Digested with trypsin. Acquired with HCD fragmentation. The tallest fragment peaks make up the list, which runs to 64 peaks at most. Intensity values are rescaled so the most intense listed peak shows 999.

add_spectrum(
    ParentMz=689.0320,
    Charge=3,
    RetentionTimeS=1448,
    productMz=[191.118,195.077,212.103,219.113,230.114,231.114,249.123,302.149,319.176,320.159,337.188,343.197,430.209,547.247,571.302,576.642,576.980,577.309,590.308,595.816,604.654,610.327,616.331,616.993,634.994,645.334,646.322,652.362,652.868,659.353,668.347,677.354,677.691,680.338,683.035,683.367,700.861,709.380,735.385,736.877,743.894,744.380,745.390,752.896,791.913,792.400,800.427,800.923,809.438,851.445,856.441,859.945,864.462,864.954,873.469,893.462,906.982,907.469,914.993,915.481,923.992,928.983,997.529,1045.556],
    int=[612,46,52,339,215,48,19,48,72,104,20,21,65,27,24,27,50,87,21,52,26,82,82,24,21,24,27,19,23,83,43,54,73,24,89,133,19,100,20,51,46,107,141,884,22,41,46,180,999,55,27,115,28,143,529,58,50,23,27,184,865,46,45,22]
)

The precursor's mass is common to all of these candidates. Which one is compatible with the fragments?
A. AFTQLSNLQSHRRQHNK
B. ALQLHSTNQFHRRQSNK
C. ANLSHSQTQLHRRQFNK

Choose A, AFTQLSNLQSHRRQHNK.

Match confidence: 99%
Assignments:
y13++: 809.44
y12++: 752.90
y15++: 923.99
a2: 191.12
y14++: 873.47
b2: 219.11
internal TQ: 230.11
y15-NH3++: 915.48
y13-NH3++: 800.92
y14-NH3++: 864.95
prec-H2O+++ iso1: 683.37
b3: 320.16
y11++: 709.38
prec-H2O+++: 683.04
y15+++: 616.33
b4-H2O: 430.21
internal TQ-H2O: 212.10
y9++: 595.82
internal FT-H2O: 231.11
b3-H2O: 302.15
y12-H2O++: 743.89
y13-H2O++: 800.43
y16++: 997.53
y14-H2O++: 864.46
y15-H2O++: 914.99
y10++ iso1: 652.87
internal TQL: 343.20
internal FT: 249.12
y10++: 652.36
y11-NH3++: 700.86